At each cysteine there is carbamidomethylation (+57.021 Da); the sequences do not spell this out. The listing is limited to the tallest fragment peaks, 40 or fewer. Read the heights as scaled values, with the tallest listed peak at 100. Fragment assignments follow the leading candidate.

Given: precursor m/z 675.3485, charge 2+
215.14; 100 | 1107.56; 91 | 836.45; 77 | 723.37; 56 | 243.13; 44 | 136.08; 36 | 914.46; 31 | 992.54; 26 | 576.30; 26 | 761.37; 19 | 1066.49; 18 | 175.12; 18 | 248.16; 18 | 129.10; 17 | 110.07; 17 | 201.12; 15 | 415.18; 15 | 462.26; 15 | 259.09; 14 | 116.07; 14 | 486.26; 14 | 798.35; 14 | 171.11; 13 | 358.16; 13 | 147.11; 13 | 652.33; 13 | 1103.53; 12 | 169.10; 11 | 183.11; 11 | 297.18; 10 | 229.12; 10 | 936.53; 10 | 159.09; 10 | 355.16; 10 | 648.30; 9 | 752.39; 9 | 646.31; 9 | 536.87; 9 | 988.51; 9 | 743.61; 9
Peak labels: y1 +K (147.11) | y2 +T (248.16) | y4 +DV (462.26) | y5 +N (576.30) | y6 +F (723.37) | y7 +L (836.45) | y9 +GV (992.54) | y10 +D (1107.56) | b2 +VE[Methyl] (243.13) | b3 +D (358.16) | b4 +G (415.18) | y1-H2O (129.10) | a2 (215.14) | int(VT-H2O) (183.11) | int(VT) (201.12) | int(E[Methyl]D) (259.09)
Top candidate: VE[Methyl]DGVLFNDVTK, 0.90
Modified residues: methylation on E2; Elemental formula: C60H96N14O21; Calculated mass: 1348.6874 Da; Mass error: -3.7 ppm; Intensity explained: 62%; Bonds covered: 9 of 11; Measured neutral mass: 1348.682 Da; Stretches of unproven order: V1-E2, D9-V10

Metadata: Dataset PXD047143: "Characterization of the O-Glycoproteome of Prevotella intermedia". Material from Prevotella intermedia ATCC 25611 = DSM 20706 was analysed. Sample details: strain: ATCC 25611. Proteolysis: trypsin. Instrument: Orbitrap Fusion Lumos.